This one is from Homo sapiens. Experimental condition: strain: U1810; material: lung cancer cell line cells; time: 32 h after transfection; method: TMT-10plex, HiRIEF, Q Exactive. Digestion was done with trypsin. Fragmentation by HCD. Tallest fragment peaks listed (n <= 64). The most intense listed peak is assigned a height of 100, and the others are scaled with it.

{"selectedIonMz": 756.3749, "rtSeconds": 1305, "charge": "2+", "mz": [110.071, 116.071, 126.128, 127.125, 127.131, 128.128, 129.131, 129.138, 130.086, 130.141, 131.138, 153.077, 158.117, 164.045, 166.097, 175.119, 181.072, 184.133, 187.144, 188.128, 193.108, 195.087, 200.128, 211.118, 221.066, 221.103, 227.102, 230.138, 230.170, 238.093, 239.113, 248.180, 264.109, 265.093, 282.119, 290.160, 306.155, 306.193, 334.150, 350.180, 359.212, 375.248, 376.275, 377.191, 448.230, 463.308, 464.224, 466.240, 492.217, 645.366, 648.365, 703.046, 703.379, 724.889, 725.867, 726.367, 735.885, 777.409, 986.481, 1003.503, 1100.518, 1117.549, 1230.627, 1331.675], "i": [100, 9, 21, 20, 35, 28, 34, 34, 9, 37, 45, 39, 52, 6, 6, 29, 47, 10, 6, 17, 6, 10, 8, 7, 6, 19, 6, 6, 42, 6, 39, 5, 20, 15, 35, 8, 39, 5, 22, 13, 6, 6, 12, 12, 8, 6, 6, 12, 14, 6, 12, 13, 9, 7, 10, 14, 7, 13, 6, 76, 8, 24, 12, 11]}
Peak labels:
| m/z | ion |
|---|---|
| 175.119 | y1 +R |
| 648.365 | y6 |
| 777.409 | y7 +E |
| 1003.503 | y9 +PE |
| 1117.549 | y10 +N |
| 1230.627 | y11 +L |
| 1331.675 | y12 +T |
| 181.072 | b1 +[Carbamyl]-H |
| 282.119 | b2 +T |
| 986.481 | y9-NH3 |
| 1100.518 | y10-NH3 |
| 264.109 | b2-H2O |
| 377.191 | b3-H2O |
| 492.217 | b4-NH3 |
| 153.077 | a1 |
| 110.071 | immonium H |
Leading candidate: [Carbamyl]-HTLNPEETSSVVR 0.99
PTMs: carbamylation on the N-terminus
Calculated monoisotopic mass: 1510.7376 Da
Share of listed intensity explained: 38%
Observed mass: 1510.735 Da